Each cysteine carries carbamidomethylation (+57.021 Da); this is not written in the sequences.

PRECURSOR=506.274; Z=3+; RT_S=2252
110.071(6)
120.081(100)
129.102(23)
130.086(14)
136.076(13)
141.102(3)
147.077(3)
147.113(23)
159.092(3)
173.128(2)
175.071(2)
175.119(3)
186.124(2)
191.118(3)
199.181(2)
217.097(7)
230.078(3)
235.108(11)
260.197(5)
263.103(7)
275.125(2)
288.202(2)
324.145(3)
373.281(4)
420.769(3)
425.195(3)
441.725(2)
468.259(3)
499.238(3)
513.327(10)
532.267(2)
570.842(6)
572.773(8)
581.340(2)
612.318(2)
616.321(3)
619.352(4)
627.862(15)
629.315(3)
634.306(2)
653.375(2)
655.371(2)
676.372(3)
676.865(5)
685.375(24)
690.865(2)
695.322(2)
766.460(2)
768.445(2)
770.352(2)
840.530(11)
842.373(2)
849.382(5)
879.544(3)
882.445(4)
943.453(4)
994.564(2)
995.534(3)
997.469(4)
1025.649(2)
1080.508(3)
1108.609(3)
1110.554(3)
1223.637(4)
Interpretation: FDNDGKPRVDILK (secure)
Mods: none
Chemical formula: C67H109N19O21
Theoretical neutral mass: 1515.8045 Da
Matched intensity: 70%
Cleavages seen: 8 of 12
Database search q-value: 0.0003
Specificity: one end was not made by the enzyme
Stretches of unproven order: G5-K6, P7-D10
Assignments: 147.113 = y1+; 260.197 = y2+; 373.281 = y3+; 840.530 = y7+; 420.769 = y7++; 1025.649 = y9+; 513.327 = y9++; 570.842 = y10++; 627.862 = y11++; 685.375 = y12++; 263.103 = b2+; 572.773 = b10++; 629.315 = b11++; 129.102 = y1-H2O+; 130.086 = y1-NH3+; 619.352 = y11-NH3++; 676.372 = y12-H2O++; 235.108 = a2+; 186.124 = GK internal; 230.078 = DN internal; 468.259 = PRVD internal; 581.340 = PRVDI internal; 120.081 = imm F

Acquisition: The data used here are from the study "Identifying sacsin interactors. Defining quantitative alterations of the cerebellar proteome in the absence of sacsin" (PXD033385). Species listed for the study: Homo sapiens and Mus musculus. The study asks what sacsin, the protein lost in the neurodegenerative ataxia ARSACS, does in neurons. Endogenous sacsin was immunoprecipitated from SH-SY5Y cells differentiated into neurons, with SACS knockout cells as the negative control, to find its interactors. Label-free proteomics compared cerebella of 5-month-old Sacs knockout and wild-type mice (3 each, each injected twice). Experimental condition: strain: C57BL/6; material: cerebellum; genotype: Sacs knockout; extract: whole tissue lysate (8 M urea); method: Orbitrap Exploris 480. The sample was digested using trypsin. Note that fragmentation was by HCD.